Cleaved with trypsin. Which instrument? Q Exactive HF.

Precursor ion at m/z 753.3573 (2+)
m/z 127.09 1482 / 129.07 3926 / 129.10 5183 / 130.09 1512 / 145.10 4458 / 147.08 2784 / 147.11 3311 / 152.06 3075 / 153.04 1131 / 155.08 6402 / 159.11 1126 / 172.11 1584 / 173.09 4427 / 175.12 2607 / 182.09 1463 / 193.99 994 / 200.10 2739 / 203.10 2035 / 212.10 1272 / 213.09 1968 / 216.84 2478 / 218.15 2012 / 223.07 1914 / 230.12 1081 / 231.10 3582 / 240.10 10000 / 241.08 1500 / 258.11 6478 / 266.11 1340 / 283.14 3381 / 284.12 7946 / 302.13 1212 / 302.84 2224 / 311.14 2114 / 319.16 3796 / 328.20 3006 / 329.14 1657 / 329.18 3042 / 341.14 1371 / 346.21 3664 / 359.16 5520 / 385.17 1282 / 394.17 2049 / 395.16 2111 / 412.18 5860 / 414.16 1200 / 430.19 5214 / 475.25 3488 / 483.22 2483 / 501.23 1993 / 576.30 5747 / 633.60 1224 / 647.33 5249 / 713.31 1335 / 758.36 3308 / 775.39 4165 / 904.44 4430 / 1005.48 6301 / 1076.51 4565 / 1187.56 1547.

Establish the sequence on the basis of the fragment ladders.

In neutral form, the 2+ precursor at m/z 753.3573 has a mass of 1504.700 Da.

y series, read from the C-terminus, beginning at water plus a proton (19.018):
y1 147.11: +128.09 = K
y2 218.15: +71.04 = A
y3 346.21: +128.06 = Q
y4 475.25: +129.04 = E
y5 576.30: +101.05 = T
y6 647.33: +71.03 = A
y7 775.39: +128.06 = Q
y8 904.44: +129.05 = E
y9 1005.48: +101.04 = T
y10 1076.51: +71.03 = A
From the final y ion to the whole peptide (MH+): 429.20 = an unresolved gap

b ions in order from the N-terminus, measured from a proton (1.007):
b2 173.09: +172.08 = tentatively A + T, order unknown
b3 302.13: +129.04 = E
b4 430.19: +128.06 = Q
b5 501.23: +71.04 = A

From these steps alone: [gap 172.08]EQATEQATEQAK.

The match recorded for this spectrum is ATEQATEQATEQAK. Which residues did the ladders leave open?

AT accounts for the 172.08 gap (calc. 172.085).
Total: 1504.701 Da calculated, 1504.700 Da from the precursor.

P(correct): 99%
Assignments:
129.10	y1-H2O
130.09	y1-NH3
145.10	a2
147.11	y1
155.08	b2-H2O
172.11	int(QA-CO)
173.09	b2
200.10	int(QA)
203.10	int(TE-CO)
213.09	int(TE-H2O)
218.15	y2
230.12	int(EQ-CO)
231.10	int(TE)
240.10	int(EQ-H2O)
258.11	int(EQ)
284.12	b3-H2O
302.13	b3
311.14	int(EQA-H2O)
328.20	y3-H2O
329.14	int(EQA)
329.18	y3-NH3
341.14	int(TEQ-H2O)
346.21	y3
359.16	int(TEQ)
412.18	b4-H2O
430.19	b4
475.25	y4
483.22	b5-H2O
501.23	b5
576.30	y5
647.33	y6
713.31	b7-H2O
758.36	y7-NH3
775.39	y7
904.44	y8
1005.48	y9
1076.51	y10
1187.56	y11-NH3